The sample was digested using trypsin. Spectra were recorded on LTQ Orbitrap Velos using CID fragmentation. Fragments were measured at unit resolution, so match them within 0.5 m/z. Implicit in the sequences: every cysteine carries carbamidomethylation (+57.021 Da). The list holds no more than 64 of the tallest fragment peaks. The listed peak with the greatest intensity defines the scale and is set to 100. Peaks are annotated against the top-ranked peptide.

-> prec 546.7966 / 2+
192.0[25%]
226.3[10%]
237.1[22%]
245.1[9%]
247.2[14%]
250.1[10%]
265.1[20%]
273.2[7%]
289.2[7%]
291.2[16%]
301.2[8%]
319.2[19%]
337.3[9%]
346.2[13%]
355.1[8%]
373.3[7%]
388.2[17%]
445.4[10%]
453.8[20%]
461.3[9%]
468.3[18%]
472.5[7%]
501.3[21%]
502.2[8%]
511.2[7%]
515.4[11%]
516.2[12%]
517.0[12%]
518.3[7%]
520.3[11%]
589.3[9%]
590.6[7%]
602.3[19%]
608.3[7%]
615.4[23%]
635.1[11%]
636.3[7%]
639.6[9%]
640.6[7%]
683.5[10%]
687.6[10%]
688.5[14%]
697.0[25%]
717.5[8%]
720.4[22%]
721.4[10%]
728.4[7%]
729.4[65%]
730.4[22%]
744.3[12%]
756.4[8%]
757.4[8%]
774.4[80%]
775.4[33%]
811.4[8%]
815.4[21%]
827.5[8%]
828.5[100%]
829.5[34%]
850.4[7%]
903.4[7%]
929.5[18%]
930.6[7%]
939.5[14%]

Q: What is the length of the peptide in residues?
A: Peptide length = 9 residues.

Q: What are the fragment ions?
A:
355.1,y(3) +EAK(+8.01)
468.3,y(4) +L
615.4,y(5) +F
729.4,y(6) +N
828.5,y(7) +V
929.5,y(8) +T
265.1,b(2) +YT
811.4,y(7)-NH3
247.2,b(2)-H2O
346.2,b(3)-H2O
608.3,b(5)-NH3
720.4,b(6)-H2O
850.4,b(7)-NH3
237.1,a(2)
730.4,y(6) iso1
829.5,y(7) iso1
930.6,y(8) iso1

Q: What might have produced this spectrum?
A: YTVNFLEAK(+8.01) [99%]

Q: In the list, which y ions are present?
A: y3, y4, y5, y6, y7 and y8.

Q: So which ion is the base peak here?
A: The signal at m/z 828.5 corresponds to y(7), namely the last 7 residues (VNFLEAK), charge 1+.

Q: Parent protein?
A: Histone-arginine methyltransferase CARM1 (CARM1, Q86X55), residues 355 to 363.